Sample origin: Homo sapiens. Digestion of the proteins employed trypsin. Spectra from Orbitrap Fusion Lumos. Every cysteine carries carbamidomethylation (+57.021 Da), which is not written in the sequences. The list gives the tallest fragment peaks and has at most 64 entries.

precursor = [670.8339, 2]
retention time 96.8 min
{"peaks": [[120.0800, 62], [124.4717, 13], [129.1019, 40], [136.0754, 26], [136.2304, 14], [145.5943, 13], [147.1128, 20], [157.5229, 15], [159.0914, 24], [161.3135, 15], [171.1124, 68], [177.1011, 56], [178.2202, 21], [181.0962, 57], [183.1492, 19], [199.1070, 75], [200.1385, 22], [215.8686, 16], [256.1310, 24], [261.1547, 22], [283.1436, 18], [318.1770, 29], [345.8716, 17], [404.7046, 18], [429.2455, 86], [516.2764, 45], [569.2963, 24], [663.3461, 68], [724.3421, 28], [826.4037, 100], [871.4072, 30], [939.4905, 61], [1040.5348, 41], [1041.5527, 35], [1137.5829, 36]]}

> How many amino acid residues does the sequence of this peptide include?
12 residues.

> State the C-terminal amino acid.
That is lysine (K).

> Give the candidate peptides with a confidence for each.
TPTGLFGYWGNK - very strong

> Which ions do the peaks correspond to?
147.1128 [y1]; 261.1547 [y2]; 318.1770 [y3]; 724.3421 [y6]; 871.4072 [y7]; 199.1070 [b2]; 129.1019 [y1-H2O]; 181.0962 [b2-H2O]; 171.1124 [a2]; 256.1310 [internal PTG]; 120.0800 [imm. F]; 136.0754 [imm. Y]; 159.0914 [imm. W]

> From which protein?
Inositol polyphosphate 5-phosphatase K (INPP5K, Q9BT40), residues 118 to 129.

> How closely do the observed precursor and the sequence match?
A theoretical m/z of 670.8353 puts the error at -2.1 ppm.

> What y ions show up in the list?
y1, y2, y3, y6 and y7.